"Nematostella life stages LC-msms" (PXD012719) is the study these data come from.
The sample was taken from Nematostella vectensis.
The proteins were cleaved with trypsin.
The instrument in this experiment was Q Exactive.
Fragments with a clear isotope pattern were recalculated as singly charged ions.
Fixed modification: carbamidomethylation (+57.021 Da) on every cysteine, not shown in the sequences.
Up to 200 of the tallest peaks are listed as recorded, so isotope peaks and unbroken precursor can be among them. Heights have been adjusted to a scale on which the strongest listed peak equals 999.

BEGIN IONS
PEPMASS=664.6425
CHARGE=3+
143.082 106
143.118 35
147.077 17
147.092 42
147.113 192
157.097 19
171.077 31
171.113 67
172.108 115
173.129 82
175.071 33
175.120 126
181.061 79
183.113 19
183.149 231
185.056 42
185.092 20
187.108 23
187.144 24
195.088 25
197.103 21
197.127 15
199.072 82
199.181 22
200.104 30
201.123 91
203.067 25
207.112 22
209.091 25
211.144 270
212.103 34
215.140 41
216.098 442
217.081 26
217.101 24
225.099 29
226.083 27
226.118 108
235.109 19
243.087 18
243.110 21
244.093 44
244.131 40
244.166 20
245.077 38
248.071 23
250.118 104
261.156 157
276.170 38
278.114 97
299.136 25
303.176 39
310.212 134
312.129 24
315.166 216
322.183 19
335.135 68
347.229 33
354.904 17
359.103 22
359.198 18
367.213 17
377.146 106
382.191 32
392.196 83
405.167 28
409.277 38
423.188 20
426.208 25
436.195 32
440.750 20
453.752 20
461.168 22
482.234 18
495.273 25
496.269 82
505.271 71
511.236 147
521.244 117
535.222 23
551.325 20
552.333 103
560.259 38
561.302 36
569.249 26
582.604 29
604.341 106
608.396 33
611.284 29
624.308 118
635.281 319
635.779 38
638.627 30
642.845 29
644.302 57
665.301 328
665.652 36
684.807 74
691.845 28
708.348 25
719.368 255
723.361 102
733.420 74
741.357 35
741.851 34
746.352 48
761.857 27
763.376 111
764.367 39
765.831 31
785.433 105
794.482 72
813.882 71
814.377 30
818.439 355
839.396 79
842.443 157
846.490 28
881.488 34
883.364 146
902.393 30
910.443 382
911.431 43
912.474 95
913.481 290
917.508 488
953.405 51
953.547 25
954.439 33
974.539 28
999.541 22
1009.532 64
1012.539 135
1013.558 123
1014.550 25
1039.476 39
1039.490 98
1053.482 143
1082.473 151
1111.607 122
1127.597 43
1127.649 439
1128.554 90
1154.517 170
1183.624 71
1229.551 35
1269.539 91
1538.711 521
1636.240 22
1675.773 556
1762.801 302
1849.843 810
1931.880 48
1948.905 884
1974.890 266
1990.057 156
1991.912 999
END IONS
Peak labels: precursor 1991.912 | y16 1849.843 | y14 1675.773 | y13 1538.711 | y7 910.443 | y5 635.281 | y15 1762.801 | y1 147.113 | y9 1154.517 | y2 261.156 | b10 1082.473 | b6 624.308 | y4 521.244 | y6 763.376 | b1 143.082 | y8 1039.490 | y10 1269.539 | y3 392.196 | y11++ 684.807 | y6-NH3 746.352 | y2-NH3 244.131 | y12++ 741.357 | b11 1229.551 | b2-H2O 212.103 | b4-H2O 436.195 | y6++ 382.191 | y9-NH3++ 569.249 | b3-H2O 299.136 | internal-SSH 312.129
Putative IDs:
- (+43.01)-VSSHGLVDDEFKNEMNK, probability 90%
Modifications: carbamylation on the N-terminus
Molecular formula: C83H130N24O31S
Precursor error: +0.1 ppm
Backbone bonds with an ion: 16 of 16
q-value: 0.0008
From protein: UspA domain-containing protein (NEMVEDRAFT_v1g236573, A7RRQ2)
Protein's organism: Nematostella vectensis
Residues whose order the peaks leave open: none